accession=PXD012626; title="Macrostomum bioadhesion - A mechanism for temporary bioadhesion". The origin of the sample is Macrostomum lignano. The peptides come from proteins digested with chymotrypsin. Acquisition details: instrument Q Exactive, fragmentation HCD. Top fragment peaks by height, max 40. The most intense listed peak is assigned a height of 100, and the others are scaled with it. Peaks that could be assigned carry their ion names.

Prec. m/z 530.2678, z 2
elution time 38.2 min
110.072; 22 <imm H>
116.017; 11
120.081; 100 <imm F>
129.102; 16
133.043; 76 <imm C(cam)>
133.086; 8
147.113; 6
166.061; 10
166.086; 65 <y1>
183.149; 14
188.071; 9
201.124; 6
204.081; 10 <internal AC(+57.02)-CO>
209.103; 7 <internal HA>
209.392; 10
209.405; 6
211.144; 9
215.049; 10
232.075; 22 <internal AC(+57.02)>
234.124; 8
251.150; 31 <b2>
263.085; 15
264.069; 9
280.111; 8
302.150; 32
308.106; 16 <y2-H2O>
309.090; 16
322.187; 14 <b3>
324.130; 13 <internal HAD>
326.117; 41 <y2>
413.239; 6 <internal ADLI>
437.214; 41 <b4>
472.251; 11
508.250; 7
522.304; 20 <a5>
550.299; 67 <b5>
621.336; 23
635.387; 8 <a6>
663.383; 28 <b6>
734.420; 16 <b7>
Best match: IHADLIAC(+57.02)F
Est. probability: 0.99
Modifications: carbamidomethylation on C8; Elemental formula: C48H74N12O13S; Calculated mass: 1058.5219 Da; Mass error: -0.8 ppm; Matched intensity: 71%; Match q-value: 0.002; Stretches of unproven order: I1-H2